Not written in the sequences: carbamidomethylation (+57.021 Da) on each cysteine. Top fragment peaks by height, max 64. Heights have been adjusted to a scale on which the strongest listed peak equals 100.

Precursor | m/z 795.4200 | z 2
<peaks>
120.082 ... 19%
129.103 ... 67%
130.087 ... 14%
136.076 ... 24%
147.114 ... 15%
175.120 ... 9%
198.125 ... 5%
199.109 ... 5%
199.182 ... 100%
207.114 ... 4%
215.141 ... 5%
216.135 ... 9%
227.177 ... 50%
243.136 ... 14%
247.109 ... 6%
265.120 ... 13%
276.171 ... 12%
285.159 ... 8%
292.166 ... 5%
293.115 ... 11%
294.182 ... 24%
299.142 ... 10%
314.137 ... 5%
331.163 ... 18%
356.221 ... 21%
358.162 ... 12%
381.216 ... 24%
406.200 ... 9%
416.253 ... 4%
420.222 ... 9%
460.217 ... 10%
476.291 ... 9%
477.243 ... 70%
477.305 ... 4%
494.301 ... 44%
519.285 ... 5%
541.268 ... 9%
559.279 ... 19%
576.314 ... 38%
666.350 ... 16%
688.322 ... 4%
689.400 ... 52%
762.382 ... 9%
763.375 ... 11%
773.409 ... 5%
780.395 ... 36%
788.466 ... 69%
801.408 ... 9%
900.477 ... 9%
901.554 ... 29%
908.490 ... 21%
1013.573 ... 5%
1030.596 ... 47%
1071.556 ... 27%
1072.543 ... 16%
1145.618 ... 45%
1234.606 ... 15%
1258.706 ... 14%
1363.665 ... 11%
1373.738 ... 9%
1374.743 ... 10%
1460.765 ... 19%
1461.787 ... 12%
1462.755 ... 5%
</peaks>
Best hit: LIEYYKNGDLSFK
How sure: high, 99%
Formula: C75H112N16O22
Precursor error: +7.4 ppm
Share of listed intensity explained: 45%
Source protein: Glucosamine-6-phosphate deaminase 1 (GNPDA1, P46926)
Organism: Homo sapiens
Observed mass: 1588.825 Da
Order taken from the database: G8-D9
Assigned peaks: 147.11 [y_1]; 294.18 [y_2]; 381.22 [y_3]; 494.30 [y_4]; 666.35 [y_6]; 780.40 [y_7]; 908.49 [y_8]; 1071.56 [y_9]; 1363.67 [y_11]; 227.18 [b_2]; 356.22 [b_3]; 519.29 [b_4]; 129.10 [y_1-H2O]; 130.09 [y_1-NH3]; 276.17 [y_2-H2O]; 476.29 [y_4-H2O]; 762.38 [y_7-H2O]; 199.18 [a_2]; 406.20 [internal-IEY]; 120.08 [F immonium]; 136.08 [Y immonium]
Probable second peptide in the scan: KSDIDEIVLVGGSTR (2+), giving 175.12 [y_1]; 216.14 [b_2]; 331.16 [b_3]; 420.22 [y_4]; 477.24 [y_5]; 559.28 [b_5]; 576.31 [y_6]; 688.32 [b_6]; 689.40 [y_7]; 788.47 [y_8]; 801.41 [b_7]; 900.48 [b_8]; 901.55 [y_9]; 1030.60 [y_10]; 1145.62 [y_11]; 1258.71 [y_12]; 1373.74 [y_13]; 1460.77 [y_14]

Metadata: The sample comes from Homo sapiens. Proteins were proteolysed with trypsin. Ions fragmented via HCD.